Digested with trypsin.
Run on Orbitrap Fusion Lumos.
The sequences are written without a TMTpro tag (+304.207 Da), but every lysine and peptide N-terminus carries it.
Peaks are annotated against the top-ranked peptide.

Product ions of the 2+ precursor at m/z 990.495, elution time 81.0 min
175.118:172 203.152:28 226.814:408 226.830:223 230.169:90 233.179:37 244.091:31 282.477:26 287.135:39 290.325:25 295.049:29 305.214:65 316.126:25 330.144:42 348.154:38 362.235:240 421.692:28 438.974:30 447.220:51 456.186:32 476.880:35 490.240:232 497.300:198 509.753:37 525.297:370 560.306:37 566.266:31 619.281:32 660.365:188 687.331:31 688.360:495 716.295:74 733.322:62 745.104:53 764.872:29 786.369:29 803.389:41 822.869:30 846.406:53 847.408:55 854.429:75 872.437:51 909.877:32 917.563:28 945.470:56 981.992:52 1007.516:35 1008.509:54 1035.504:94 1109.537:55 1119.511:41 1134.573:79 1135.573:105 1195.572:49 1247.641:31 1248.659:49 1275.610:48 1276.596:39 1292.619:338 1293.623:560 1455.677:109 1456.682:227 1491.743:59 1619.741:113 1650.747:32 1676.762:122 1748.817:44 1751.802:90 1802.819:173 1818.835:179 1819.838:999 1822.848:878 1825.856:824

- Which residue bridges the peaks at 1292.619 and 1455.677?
  Observed 163.058, residue mass 163.063, matched to tyrosine (Y).

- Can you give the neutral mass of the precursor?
  1978.975 Da, which is the difference m/z − 1.00728 multiplied by 2.

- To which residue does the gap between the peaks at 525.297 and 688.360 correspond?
  Spacing 163.063 -> tyrosine (Y), residue mass 163.063.

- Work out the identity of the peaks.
  175.118 y1; 490.240 y3; 619.281 y4; 733.322 y5; 846.406 y6; 945.470 y7; 1195.572 y9; 1292.619 y10; 1455.677 y11; 362.235 b1; 525.297 b2; 688.360 b3; 872.437 b5; 1035.504 b6; 1134.573 b7; 1247.641 b8; 287.135 y2-NH3; 716.295 y5-NH3; 1275.610 y10-NH3; 854.429 b5-H2O; 497.300 a2; 660.365 a3; 1007.516 a6; 330.144 internal YPS-H2O; 348.154 internal YPS; 447.220 internal PSYV; 560.306 internal PSYVL; 305.214 cleaved tag; 847.408 y6+i; 1135.573 b7+i

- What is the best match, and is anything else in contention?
  GYYPSYVLNEWER
Confidence: 0.99
Runners-up: nothing close

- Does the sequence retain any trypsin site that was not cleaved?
  No, none.